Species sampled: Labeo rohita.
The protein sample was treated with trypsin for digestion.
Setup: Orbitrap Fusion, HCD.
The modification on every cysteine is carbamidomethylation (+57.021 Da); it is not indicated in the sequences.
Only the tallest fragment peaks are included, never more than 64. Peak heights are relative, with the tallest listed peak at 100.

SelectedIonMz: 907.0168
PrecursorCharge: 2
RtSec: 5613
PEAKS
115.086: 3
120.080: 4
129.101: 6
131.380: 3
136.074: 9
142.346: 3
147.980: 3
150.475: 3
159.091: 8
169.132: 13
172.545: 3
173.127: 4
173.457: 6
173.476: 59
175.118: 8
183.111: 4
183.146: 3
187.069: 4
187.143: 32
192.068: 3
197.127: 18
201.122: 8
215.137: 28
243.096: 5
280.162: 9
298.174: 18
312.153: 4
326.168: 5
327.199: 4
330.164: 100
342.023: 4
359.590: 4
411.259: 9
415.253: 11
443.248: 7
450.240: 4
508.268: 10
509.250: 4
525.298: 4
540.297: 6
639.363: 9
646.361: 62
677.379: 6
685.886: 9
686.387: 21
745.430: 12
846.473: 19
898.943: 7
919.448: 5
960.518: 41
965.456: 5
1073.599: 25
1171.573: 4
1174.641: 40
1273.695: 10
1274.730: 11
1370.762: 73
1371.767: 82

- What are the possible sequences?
  TLDLPVTLNTVPVFQR (prob. 99%)

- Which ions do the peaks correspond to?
  b3 = 330.164; y12 13C = 1371.767; y12 = 1370.762; y5 = 646.361; y8 = 960.518; y10 = 1174.641; a2 = 187.143; b2 = 215.137; y9 = 1073.599; y7 = 846.473; b2-18 = 197.127; PVT internal = 298.174; y6 = 745.430; a4 = 415.253; y11 = 1273.695; PVT-18 internal = 280.162; y12(2+) = 685.886; LPVT internal = 411.259; b6 = 639.363; VT internal = 201.122; y1 = 175.118; b4 = 443.248; y12-17(2+) = 677.379; b5 = 540.297; DLP internal = 326.168; b3-18 = 312.153; PVTLN internal = 525.298; imm(F) = 120.080; y3 = 450.240; VT-28 internal = 173.127; VT-18 internal = 183.111